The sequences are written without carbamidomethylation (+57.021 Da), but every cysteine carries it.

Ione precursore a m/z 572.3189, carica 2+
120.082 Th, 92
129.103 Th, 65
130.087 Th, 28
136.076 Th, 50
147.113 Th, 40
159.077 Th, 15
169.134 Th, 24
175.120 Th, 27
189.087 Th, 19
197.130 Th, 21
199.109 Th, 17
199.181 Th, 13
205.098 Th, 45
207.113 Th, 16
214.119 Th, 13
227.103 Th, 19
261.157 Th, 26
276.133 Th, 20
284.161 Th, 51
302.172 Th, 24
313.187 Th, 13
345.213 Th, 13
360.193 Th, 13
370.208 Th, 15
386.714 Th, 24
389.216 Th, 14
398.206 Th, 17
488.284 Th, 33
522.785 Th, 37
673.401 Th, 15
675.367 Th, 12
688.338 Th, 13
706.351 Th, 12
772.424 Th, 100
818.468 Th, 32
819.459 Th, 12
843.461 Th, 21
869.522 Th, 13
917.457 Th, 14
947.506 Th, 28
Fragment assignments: y1-H2O = 129.103, y1-NH3 = 130.087, y1 = 147.113, a2 = 169.134, b2 = 197.130, y10^2 = 522.785, y8 = 818.468, y9 = 947.506
Potential peptides:
  VPEGTN(deam)SVLVK [likely, 70%]
  another sequence or form [unlikely, 30%]

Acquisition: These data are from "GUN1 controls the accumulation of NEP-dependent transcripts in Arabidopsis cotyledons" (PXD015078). Derived from Arabidopsis thaliana. Sample details: strain: Col-0; genotype: wild type; material: seedlings (cotyledons); treatment: none (no lincomycin); time: 6 days after sowing; extract: soluble protein fraction. Protein cleavage by trypsin. Instrument used: Q Exactive.